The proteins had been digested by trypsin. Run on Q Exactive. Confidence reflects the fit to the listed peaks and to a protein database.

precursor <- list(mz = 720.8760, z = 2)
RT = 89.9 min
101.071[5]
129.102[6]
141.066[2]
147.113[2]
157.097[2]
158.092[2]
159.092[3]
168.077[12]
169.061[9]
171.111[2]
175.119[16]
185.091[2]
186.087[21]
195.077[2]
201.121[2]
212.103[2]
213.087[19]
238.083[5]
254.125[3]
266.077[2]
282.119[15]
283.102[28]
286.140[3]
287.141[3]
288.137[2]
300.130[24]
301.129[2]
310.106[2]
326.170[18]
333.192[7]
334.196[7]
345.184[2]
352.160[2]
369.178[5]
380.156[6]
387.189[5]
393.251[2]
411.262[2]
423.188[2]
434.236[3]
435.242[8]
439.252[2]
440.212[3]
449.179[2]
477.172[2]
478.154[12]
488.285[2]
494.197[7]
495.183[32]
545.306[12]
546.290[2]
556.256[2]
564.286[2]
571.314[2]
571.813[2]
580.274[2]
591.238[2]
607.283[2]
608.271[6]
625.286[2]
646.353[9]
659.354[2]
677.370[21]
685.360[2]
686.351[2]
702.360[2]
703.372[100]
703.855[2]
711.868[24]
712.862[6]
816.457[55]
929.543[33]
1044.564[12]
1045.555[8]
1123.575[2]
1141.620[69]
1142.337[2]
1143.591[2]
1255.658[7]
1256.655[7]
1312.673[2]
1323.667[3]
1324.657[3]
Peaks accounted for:
ion	m/z
y1	175.119
y4	488.285
y5	545.306
y6	646.353
y7	703.372
y8	816.457
y9	929.543
y10	1044.564
y11	1141.620
y11^2+	571.314
y12	1255.658
y13	1312.673
b2	186.087
b3	300.130
b6	625.286
y7-18	685.360
y7-17	686.351
b2-18	168.077
b2-17	169.061
b3-18	282.119
b3-17	283.102
b4-17	380.156
b5-18	494.197
b5-17	495.183
b6-18	607.283
b6-17	608.271
a1	101.071
a2	158.092
prec-18^2+	711.868
IG internal	171.111
PD-28 internal	185.091
NP internal	212.103
PD internal	213.087
PDL internal	326.170
PDLI internal	439.252
NPDL internal	440.212
y11^2+ M+1	571.813
y12 M+1	1256.655
Proposed sequence: QGNPDLIGTGALER
Confidence in the match: 99%
Share of listed intensity explained: 78%
Cleavages seen: 11 of 13
Neutral mass: 1439.737 Da
Order taken from the database: A11-E13